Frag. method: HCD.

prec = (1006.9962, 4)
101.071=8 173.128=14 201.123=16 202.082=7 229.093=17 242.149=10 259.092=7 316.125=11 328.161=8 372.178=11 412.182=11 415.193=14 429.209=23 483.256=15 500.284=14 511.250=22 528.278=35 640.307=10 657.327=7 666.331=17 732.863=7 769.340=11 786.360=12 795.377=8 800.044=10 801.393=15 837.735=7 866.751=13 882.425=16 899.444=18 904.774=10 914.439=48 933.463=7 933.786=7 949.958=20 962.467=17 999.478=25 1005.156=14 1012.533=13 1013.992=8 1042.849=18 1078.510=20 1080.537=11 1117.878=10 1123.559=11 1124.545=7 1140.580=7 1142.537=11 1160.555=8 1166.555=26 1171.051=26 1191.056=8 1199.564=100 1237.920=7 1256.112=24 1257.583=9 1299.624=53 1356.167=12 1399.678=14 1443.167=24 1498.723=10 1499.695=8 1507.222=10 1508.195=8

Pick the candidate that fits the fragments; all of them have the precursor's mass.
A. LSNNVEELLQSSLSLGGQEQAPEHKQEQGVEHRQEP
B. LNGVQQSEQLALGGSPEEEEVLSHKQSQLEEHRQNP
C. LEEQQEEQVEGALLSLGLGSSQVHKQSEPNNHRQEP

Candidate A. The counts of b and y ions that match are 34 for A, 0 for B and 3 for C.

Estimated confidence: near certain, 99%
Identified fragments: 101.071 (immonium Q) | 173.128 (a2) | 201.123 (b2) | 202.082 (internal SN) | 229.093 (internal NN) | 242.149 (internal LQ) | 259.092 (internal EE) | 316.125 (internal SNN) | 328.161 (internal NNV) | 372.178 (internal EEL) | 412.182 (b4-17) | 415.193 (internal SNNV) | 429.209 (b4) | 500.284 (a5) | 511.250 (b5-17) | 528.278 (b5) | 657.327 (b6) | 666.331 (y5) | 732.863 (y12^2) | 769.340 (b7-17) | 786.360 (b7) | 795.377 (y6) | 800.044 (y21^3) | 801.393 (y13^2) | 837.735 (y22^3) | 866.751 (y23^3) | 882.425 (b8-17) | 899.444 (b8) | 914.439 (y15^2) | 933.463 (y25^3) | 949.958 (y16^2) | 962.467 (y26^3) | 1005.156 (y27^3) | 1012.533 (b9) | 1013.992 (y17^2) | 1042.849 (y28^3) | 1078.510 (y18^2) | 1080.537 (y29^3) | 1123.559 (y30^3) | 1140.580 (b10) | 1142.537 (y19^2) | 1166.555 (y31^3) | 1171.051 (y20^2) | 1191.056 (y21-17^2) | 1199.564 (y21^2) | 1256.112 (y22^2) | 1299.624 (y23^2) | 1356.167 (y24^2) | 1399.678 (y25^2) | 1498.723 (y27-17^2) | 1507.222 (y27^2)